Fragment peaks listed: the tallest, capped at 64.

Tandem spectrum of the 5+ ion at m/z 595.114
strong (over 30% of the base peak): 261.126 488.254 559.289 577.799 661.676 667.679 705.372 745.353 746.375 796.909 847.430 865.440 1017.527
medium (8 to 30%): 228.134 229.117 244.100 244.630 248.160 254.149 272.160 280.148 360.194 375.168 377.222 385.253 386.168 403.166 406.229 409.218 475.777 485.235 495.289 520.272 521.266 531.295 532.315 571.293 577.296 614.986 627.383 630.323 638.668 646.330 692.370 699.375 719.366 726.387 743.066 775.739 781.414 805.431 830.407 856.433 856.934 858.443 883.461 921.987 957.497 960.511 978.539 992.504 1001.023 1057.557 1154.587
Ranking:
1. LM[Oxidation]VQAADLLSAIHTSLHHGIQAQNGTTK, probability 99%
Molecular formula: C127H211N39O41S
Intensity explained: 79%
Source protein: N-alpha-acetyltransferase 35, NatC auxiliary subunit (Naa35, Q6PHQ8)
Residues: 264-291
Protein's organism: Mus musculus
Observed mass: 2970.534 Da
Peaks accounted for: 667.679 is y19 3+, 559.289 is b5, 745.353 is b7, 705.372 is y20 3+, 577.799 is y11 2+, 865.440 is y16 2+, 1017.527 is y10, 488.254 is b4, 261.126 is b2, 796.909 is y15 2+, 847.430 is y8, 577.296 is y16 3+, 1001.023 is y19 2+, 781.414 is y22 3+, 719.366 is y7, 229.117 is internal-DL, 360.194 is b3, 960.511 is y9, 858.443 is b8, 630.323 is b6, 254.149 is internal-LSA-H2O, 1154.587 is y11, 921.987 is y17 2+, 520.272 is y5, 248.160 is y2, 638.668 is y18 3+, 856.934 is y16-NH3 2+, 614.986 is y17 3+, 957.497 is y18 2+, 743.066 is y21 3+, 856.433 is y16-H2O 2+, 531.295 is a5, 495.289 is b5-CH4SO, 228.134 is internal-VQ, 386.168 is internal-QAAD, 646.330 is y12 2+, 1057.557 is y20 2+, 375.168 is internal-M[Oxidation]VQ, 992.504 is y19-NH3 2+, 406.229 is y4, 830.407 is y8-NH3, 409.218 is internal-SAIH, 272.160 is internal-LSA

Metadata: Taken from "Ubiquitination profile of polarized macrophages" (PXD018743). The sample analysed here came from Mus musculus. The sample was digested using trypsin. Fragment spectra were generated by HCD and measured on Q Exactive.